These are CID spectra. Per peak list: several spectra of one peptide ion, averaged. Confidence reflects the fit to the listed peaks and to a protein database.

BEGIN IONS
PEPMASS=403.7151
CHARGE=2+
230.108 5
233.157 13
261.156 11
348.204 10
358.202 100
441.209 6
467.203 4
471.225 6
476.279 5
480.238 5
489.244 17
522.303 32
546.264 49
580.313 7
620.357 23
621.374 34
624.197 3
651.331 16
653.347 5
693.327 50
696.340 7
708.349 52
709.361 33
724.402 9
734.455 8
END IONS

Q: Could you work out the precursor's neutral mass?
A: The neutral mass is 805.416 Da, from (m/z − 1.00728) × 2.

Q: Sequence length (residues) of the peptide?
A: It contains 8 residues.

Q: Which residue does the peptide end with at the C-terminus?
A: It is lysine (K).

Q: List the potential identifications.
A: LFGMPGGK
Assignment confidence: 99%

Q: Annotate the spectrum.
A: b_2 (261.156), y_4 (358.202), y_5 (489.244), b_5 (546.264), y_7 (693.327)

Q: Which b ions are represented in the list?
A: b2 and b5.